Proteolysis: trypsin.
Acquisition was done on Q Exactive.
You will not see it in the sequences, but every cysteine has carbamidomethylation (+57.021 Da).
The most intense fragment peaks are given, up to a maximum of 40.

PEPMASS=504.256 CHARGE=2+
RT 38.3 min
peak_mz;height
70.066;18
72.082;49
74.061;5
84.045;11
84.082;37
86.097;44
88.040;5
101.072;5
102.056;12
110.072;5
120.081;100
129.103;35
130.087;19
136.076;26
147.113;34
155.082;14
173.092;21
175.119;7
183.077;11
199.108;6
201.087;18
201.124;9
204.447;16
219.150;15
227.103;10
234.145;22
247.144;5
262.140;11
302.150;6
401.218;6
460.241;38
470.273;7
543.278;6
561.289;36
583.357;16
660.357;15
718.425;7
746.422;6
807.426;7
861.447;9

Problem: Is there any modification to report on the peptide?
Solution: Negative.

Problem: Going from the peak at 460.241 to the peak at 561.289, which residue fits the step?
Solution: The observed gap, 101.048, agrees with the residue mass of threonine (T), 101.048.

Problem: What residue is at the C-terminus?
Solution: Lysine [K].

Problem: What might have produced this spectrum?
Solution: EAFVTPESK
Assignment confidence: firm, 99%

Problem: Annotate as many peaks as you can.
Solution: immonium F at 120.08; immonium V at 72.08; y4 at 460.24; immonium K-NH3 at 84.08; y5 at 561.29; y1-H2O at 129.10; y1 at 147.11; y2 at 234.15; a2 at 173.09; y1-NH3 at 130.09; immonium P at 70.07; b2 at 201.09; internal FV-CO at 219.15; y6 at 660.36; a1 at 102.06; immonium E-H2O at 84.05; b2-H2O at 183.08; internal PE at 227.10; internal VT at 201.12; y7 at 807.43; internal TP at 199.11; y5-H2O at 543.28; immonium T at 74.06; internal FV at 247.14

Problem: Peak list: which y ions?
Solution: y1, y2, y4, y5, y6 and y7.

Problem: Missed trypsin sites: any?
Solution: No missed sites.